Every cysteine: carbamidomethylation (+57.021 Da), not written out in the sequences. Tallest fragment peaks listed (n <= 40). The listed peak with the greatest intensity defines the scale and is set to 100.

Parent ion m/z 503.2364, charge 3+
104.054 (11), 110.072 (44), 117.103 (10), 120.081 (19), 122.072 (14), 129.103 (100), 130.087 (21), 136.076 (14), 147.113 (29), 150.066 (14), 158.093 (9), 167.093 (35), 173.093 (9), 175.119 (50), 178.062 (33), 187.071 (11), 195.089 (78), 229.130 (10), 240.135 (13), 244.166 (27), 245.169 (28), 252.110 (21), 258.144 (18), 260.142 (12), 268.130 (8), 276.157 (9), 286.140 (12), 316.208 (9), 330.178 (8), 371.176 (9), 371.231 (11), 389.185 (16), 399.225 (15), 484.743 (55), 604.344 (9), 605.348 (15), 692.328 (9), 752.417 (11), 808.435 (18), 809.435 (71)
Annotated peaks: y1+ +K at 147.113, y2+ +E at 276.157, y1-H2O+ at 129.103, y1-NH3+ at 130.087, y2-H2O+ at 258.144, immonium M at 104.054
What it could be:
1. VQEADMTDKVDEK (60%)
Observed mass: 1506.687 Da

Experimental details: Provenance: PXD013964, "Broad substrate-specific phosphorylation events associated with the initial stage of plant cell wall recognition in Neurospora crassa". Sample source (organism): Neurospora crassa. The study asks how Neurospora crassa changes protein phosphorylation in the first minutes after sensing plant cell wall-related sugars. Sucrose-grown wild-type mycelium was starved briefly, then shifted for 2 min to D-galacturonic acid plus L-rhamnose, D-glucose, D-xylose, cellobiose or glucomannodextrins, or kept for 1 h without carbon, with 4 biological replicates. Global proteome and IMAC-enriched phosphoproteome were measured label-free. Recorded for this sample: strain: FGSC 2489; genotype: wild type; medium: Vogel's salts, pre-grown on 2% sucrose; treatment: D-galacturonic acid + L-rhamnose; dose: 1 mM each; time: 2 minute. The proteins underwent trypsin digestion. Acquisition was done on Q Exactive.